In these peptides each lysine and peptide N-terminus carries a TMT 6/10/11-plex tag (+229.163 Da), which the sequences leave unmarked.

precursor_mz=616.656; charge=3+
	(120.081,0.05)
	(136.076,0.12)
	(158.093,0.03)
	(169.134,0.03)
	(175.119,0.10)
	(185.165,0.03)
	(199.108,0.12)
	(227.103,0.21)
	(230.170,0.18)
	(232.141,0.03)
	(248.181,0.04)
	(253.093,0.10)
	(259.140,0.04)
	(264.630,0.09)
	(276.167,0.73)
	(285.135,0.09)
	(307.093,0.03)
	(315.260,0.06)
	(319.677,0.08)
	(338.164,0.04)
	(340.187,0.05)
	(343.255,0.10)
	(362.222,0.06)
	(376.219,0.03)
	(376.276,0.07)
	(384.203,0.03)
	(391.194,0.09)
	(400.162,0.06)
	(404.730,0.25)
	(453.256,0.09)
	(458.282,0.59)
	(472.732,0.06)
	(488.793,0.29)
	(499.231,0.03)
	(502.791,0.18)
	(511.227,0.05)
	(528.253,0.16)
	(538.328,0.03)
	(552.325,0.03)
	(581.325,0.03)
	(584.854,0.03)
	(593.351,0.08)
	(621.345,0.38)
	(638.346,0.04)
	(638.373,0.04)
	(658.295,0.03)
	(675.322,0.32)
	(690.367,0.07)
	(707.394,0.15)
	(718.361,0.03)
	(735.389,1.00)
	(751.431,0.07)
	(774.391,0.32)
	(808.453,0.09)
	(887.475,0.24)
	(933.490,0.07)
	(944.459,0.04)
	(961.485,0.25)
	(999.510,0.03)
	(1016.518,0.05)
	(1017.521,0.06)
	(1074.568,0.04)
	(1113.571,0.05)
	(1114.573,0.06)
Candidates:
1. IDYNPEIVFHDTR	very strong
Share of listed intensity explained: 78%
Bond coverage: 12 of 12
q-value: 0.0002
Peak labels: 120.081 imm. F, 136.076 imm. Y, 158.093 y1-NH3+, 175.119 y1+, 199.108 internal-PE-CO, 227.103 internal-PE, 230.170 tag ion, 253.093 internal-HD, 259.140 y2-NH3+, 264.630 y4++, 276.167 y2+, 285.135 internal-FH, 315.260 a1+, 338.164 y5++, 340.187 internal-PEI, 343.255 b1+, 384.203 internal-VFH, 391.194 y3+, 400.162 internal-FHD, 458.282 b2+, 499.231 internal-VFHD, 511.227 y4-NH3+, 528.253 y4+, 593.351 a3+, 621.345 b3+, 658.295 y5-NH3+, 675.322 y5+, 707.394 a4+, 718.361 b4-NH3+, 735.389 b4+, 774.391 y6+, 887.475 y7+, 933.490 a6+, 944.459 b6-NH3+, 961.485 b6+, 1016.518 y8+, 1017.521 y8+ 13C, 1074.568 b7+, 1113.571 y9+, 1114.573 y9+ 13C

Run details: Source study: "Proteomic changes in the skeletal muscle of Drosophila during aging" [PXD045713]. The origin of the sample is Drosophila melanogaster. Digestion of the proteins employed trypsin. Fragmentation: HCD; instrument: Orbitrap Fusion.